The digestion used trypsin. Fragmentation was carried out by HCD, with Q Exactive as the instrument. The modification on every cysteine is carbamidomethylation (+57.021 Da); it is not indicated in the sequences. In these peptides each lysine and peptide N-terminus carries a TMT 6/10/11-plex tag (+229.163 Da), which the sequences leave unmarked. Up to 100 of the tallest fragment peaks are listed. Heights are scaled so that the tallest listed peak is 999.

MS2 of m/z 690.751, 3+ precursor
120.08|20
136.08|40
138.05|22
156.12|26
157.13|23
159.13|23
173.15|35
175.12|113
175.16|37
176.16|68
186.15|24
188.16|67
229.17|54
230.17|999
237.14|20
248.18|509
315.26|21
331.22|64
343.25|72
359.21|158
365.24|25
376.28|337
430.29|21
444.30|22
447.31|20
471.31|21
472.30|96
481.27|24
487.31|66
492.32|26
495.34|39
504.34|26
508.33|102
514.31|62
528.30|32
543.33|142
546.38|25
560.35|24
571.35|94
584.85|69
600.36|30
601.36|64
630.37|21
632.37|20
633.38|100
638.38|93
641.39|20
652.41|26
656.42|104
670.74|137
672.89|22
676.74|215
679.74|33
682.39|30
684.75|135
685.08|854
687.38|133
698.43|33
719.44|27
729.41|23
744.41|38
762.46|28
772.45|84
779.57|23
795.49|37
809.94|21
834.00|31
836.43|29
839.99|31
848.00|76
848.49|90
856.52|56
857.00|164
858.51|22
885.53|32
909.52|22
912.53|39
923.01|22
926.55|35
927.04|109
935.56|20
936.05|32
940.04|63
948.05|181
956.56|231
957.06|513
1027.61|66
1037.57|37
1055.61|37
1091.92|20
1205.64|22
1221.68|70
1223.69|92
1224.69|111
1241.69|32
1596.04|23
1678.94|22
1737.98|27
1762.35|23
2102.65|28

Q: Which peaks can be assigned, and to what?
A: intact tag at 230.17 | prec-NH3^3 at 685.08 | y(1) at 376.28 | b(1) at 359.21 | b(3) at 543.33 | prec-H2O^3 at 684.75 | b(4) at 656.42 | y(6)^2 at 508.33 | y(3) at 633.38 | b(2) at 472.30 | y(12)^3 at 571.35 | y(4)-NH3 at 772.45 | b(12)^2 at 848.00 | b(8)^2 at 584.85 | y(2)-H2O at 487.31 | a(7) at 1027.61 | a(1) at 331.22 | y(12)^2 at 856.52 | b(5)-NH3 at 795.49 | b(7) at 1055.61 | b(6) at 926.55 | y(8)-NH3 at 1241.69 | b(7)^2 at 528.30 | y(5)-NH3 at 885.53 | b(10)^2 at 719.44 | a(2) at 444.30 | b(9)^2 at 641.39

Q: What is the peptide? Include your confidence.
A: ELALRNELIRQEK (prob. 99%)